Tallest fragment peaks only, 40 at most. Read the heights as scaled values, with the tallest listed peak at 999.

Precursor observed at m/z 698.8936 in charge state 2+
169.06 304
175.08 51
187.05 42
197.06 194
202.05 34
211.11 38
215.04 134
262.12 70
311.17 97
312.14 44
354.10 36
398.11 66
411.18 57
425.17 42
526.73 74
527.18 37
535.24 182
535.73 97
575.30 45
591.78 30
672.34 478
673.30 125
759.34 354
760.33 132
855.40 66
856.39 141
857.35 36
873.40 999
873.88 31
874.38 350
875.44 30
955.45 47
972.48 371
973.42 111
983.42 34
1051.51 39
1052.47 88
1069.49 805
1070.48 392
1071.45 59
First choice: VDLPVNSPSLISR (very strong)
Modifications: none
Chemical formula: C61H105N17O20
Error: +0.3 ppm
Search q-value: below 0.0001
Protein match: ATP-dependent zinc metalloprotease FtsH (ftsH, Q10W04)
Observed mass: 1395.773 Da
Assigned peaks:
169.06 304 ?
175.08 51 y1
187.05 42 a2
197.06 194 b2-18
202.05 34 ?
211.11 38 ?
215.04 134 b2
262.12 70 y2
311.17 97 ?
312.14 44 ?
354.10 36 ?
398.11 66 ?
411.18 57 ?
425.17 42 b4
526.73 74 ?
527.18 37 ?
535.24 182 y10^2+
535.73 97 ?
575.30 45 y5
591.78 30 y11^2+
672.34 478 y6
673.30 125 y6 iso1
759.34 354 y7
760.33 132 y7 iso1
855.40 66 y8-18
856.39 141 y8-17
857.35 36 y8-17 iso1
873.40 999 y8
873.88 31 ?
874.38 350 ?
875.44 30 ?
955.45 47 y9-17
972.48 371 y9
973.42 111 y9 iso1
983.42 34 ?
1051.51 39 y10-18
1052.47 88 y10-17
1069.49 805 y10
1070.48 392 y10 iso1
1071.45 59 ?

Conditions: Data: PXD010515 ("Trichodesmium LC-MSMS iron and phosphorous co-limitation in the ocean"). Species: Trichodesmium erythraeum IMS101. Sample conditions: strain: IMS101. Digestion was done with trypsin. Run on Orbitrap Fusion. MS2 resolution: low (0.5 m/z tolerance).